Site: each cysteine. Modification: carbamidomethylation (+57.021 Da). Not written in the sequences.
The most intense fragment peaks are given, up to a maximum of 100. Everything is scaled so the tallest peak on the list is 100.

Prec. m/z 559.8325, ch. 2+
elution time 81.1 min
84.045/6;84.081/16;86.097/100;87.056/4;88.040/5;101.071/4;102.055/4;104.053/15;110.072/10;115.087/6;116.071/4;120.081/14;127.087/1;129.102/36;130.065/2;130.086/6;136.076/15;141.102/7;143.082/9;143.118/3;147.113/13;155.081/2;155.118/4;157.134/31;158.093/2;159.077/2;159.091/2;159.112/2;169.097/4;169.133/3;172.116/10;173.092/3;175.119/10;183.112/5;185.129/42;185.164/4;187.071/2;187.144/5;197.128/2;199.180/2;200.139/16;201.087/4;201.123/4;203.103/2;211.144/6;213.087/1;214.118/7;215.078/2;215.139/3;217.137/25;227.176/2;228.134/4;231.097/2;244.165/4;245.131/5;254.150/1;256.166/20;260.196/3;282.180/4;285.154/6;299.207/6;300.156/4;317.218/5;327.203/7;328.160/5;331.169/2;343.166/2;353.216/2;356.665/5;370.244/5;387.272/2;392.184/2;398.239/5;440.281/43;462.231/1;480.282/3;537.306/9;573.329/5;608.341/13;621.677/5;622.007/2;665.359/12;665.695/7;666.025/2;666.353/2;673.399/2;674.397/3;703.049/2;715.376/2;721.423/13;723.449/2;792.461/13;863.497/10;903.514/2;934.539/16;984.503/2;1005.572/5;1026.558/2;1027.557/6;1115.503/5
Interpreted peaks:
  86.097 imm. L/I
  185.129 b2
  129.102 y1-18
  157.134 a2
  256.166 b3
  84.081 imm. K-17
  934.539 y10
  136.076 imm. Y
  792.461 y8
  721.423 y7
  608.341 y6
  147.113 y1
  863.497 y9
  537.306 y5
  143.082 internal-AA
  214.118 internal-AAA
  327.203 b4
  115.087 internal-AA-28
  285.154 internal-AAAA
  130.086 y1-17
  299.207 y3-18
  398.239 b5
  317.218 y3
  1005.572 y11
  370.244 a5
  260.196 y2
  480.282 y4
Possible peptides:
- LAAAALAGYGIK (near certain)
Modified residues: none | Molecular formula: C52H87N13O14 | Precursor error: +0.8 ppm | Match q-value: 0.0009 | Protein: Prohibitin (NEMVEDRAFT_v1g242223, A7S1L7) | Residues: 26-37 | Species: Nematostella vectensis | Precursor neutral mass: 1117.650 Da

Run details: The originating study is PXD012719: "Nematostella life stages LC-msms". Derived from Nematostella vectensis. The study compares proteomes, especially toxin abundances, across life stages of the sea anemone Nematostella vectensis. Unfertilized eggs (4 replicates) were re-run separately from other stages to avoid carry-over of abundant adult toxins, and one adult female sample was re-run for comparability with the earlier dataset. The peptides result from digestion with trypsin. Fragmentation by HCD; spectra measured on Q Exactive.